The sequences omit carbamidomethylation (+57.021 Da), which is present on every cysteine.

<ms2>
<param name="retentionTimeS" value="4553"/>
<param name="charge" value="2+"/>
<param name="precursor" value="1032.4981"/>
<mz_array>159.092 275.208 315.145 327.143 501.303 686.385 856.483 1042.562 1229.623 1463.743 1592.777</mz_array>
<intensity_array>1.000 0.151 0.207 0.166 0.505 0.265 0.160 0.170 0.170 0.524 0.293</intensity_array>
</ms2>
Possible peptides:
1) ASWQESFDAWAVANPEKK [0.90]
Mods: none
Formula: C94H134N24O29
Monoisotopic mass: 2062.9749 Da
Mass error: +3.3 ppm
Share of listed intensity explained: 73%
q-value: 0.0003
Order taken from the database: A1-A9, A11-V12, A13-N14, P15-E16
Peak identities: y(2) +KK (275.208); y(4) +PE (501.303); y(6) +AN (686.385); y(8) +AV (856.483); y(9) +W (1042.562); b(3)-H2O (327.143); int(WQ) (315.145); immonium W (159.092)

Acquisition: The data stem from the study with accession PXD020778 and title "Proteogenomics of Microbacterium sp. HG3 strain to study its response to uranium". Organism of origin: Microbacterium sp. Conditions of this sample: strain: HG3. The enzyme used for digestion was trypsin. MS used: Q Exactive HF.